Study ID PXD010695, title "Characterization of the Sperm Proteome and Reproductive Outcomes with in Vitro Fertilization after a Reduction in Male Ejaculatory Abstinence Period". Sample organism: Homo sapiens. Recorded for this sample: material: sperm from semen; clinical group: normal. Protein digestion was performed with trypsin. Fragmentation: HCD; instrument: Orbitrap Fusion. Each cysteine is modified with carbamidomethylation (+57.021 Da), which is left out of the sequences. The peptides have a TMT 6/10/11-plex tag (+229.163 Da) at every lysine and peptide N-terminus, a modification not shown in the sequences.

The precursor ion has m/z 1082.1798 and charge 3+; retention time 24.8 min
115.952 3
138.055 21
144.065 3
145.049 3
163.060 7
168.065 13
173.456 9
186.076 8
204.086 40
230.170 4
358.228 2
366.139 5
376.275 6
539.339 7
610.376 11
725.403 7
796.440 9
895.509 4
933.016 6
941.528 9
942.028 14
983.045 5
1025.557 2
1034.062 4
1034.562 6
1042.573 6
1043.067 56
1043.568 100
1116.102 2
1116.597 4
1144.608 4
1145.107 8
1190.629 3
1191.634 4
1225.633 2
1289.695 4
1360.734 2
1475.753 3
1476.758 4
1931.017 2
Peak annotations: 376.275 -> y1, 539.339 -> y2, 610.376 -> y3, 725.403 -> y4, 796.440 -> y5, 895.509 -> y6, 1042.573 -> y7, 358.228 -> b2, 1025.557 -> y7-17, 138.055 -> oxonium HexNAc fragment, 144.065 -> oxonium HexNAc fragment, 168.065 -> oxonium HexNAc-2H2O, 186.076 -> oxonium HexNAc-H2O, 204.086 -> oxonium HexNAc, 366.139 -> oxonium HexHexNAc, 941.528 -> Y0^2, 1043.067 -> Y1^2, 1116.102 -> Y1+Fuc^2, 1144.608 -> Y2^2, 1225.633 -> Y3^2, 230.170 -> cleaved tag, 942.028 -> Y0^2 iso1, 1043.568 -> Y1^2 iso1, 1116.597 -> Y1+Fuc^2 iso1, 1145.107 -> Y2^2 iso1
Ranking:
1. AGPN[Glycan:HexNAc2Hex5Fuc1]GTLFVADAYK | 0.90
Mods: an N-glycan of composition HexNAc2Hex5Fuc1 on N4
Elemental formula: C133[13C]8H224N20[15N]2O63
Monoisotopic mass: 3243.5210 Da
Bond coverage: 8 of 13
Precursor neutral mass: 3243.518 Da